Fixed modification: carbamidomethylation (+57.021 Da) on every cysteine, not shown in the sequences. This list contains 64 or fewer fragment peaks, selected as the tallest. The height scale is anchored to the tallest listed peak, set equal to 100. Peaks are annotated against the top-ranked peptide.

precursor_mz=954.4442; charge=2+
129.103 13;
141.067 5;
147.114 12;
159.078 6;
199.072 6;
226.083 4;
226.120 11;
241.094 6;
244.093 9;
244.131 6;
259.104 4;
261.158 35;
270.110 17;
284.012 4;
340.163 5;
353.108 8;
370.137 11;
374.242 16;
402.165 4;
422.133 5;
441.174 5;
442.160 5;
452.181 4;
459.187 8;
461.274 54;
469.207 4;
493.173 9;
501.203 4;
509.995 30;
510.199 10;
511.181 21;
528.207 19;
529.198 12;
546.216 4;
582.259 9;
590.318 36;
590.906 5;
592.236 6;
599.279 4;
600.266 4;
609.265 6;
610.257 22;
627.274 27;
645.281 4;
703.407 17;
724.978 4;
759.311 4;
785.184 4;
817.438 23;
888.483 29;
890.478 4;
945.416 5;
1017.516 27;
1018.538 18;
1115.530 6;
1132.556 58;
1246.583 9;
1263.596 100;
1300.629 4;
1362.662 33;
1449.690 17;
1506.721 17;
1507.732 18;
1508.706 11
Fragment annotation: y(1)-H2O 129.103; b(2)-H2O 141.067; y(1) 147.114; b(2) 159.078; internal EN-H2O 226.083; internal NGS-H2O 241.094; internal EN 244.093; y(2)-NH3 244.131; internal NGS 259.104; y(2) 261.158; b(3)-H2O 270.110; y(3) 374.242; b(4) 402.165; b(5)-H2O 441.174; b(5)-NH3 442.160; b(5) 459.187; y(4) 461.274; b(6)-H2O 528.207; b(6)-NH3 529.198; b(6) 546.216; y(5) 590.318; b(7)-H2O 627.274; b(7) 645.281; y(6) 703.407; b(8)-NH3 759.311; y(7) 817.438; y(8) 888.483; y(9) 1017.516; y(10)-NH3 1115.530; y(10) 1132.556; y(11) 1263.596; y(12) 1362.662; y(13) 1449.690; y(14) 1506.721; y(14) iso1 1507.732
ID: ASENGSVMDEANLESLNK, 99%
Modified residues: none
Theoretical neutral mass: 1906.8578 Da
Explained intensity: 73%
Species: Homo sapiens
Measured neutral mass: 1906.874 Da
Order not shown by the fragments: A1-S2, E3-N4

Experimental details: Taxonomy: Homo sapiens. MS2 fragmentation method: HCD.